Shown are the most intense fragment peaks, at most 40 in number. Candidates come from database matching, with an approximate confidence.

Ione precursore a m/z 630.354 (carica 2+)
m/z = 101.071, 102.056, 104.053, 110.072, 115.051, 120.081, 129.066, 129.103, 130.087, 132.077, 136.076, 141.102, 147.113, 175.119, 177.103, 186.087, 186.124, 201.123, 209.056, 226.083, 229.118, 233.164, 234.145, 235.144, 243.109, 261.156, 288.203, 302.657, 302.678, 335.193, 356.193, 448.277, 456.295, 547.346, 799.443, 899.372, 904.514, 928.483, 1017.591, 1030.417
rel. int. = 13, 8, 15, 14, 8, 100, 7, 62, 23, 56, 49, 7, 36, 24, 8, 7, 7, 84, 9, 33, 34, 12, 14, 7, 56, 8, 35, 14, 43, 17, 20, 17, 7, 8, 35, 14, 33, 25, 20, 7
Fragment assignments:
147.113 → y1 +K
234.145 → y2 +S
335.193 → y3 +T
448.277 → y4 +L
547.346 → y5 +V
904.514 → y8 +TQQ
1017.591 → y9 +L
243.109 → b2 +NQ
356.193 → b3 +L
129.103 → y1-H2O
130.087 → y1-NH3
226.083 → b2-NH3
101.071 → immonium Q
Putative IDs:
* NQLTQQVLTSK (99%)
Chemical formula: C53H94N16O19
Explained intensity: 35%
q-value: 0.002
Observed mass: 1258.693 Da

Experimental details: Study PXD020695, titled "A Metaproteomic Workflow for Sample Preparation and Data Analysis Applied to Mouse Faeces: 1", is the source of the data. Methodological study of metaproteomics on mouse faeces, assessing sample preparation (with or without low speed centrifugation to remove debris) and data analysis strategies such as metagenome-derived versus single-organism databases and one- versus two-step searches. Metaproteome results are compared with metagenome taxonomy and function. Sample details: organism: mouse gut metagenome; material: faeces. Cleaved with trypsin. The measurements used Q Exactive HF as the mass spectrometer and HCD for fragmentation.